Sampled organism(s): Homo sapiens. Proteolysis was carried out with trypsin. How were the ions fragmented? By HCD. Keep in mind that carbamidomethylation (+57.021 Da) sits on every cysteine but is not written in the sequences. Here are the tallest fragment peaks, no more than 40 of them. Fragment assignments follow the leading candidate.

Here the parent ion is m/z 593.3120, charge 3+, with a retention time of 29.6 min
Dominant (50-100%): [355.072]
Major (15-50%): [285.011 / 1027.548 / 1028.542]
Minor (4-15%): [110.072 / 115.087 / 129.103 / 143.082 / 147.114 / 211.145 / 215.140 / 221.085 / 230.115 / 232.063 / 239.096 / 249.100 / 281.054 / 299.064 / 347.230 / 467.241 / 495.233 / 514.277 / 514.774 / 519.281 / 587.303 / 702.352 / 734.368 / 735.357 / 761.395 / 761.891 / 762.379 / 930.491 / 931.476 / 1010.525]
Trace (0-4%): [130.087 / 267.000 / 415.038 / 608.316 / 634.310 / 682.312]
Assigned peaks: 110.072 = H immonium, 115.087 = a2, 129.103 = y1-H2O, 130.087 = y1-NH3, 143.082 = b2, 147.114 = y1, 347.230 = y3, 495.233 = internal TQQH, 514.774 = y10^2, 519.281 = y5, 587.303 = precursor-H2O^3, 634.310 = y6, 702.352 = y13-H2O^2, 735.357 = y7, 761.891 = y14^2, 931.476 = y9, 1010.525 = y10-H2O, 1028.542 = y10
Proposed peptide: AALTQQHPPVTN[+0.9840]GDTVK
Probability: 95%
Also possible: none in contention
PTMs: deamidation on N12 | Formula: C76H124N22O27 | Explained intensity: 34% | Bond coverage: 9 of 16 | Order not shown by the fragments: T4-H7, P9-V10, G13-D14, T15-V16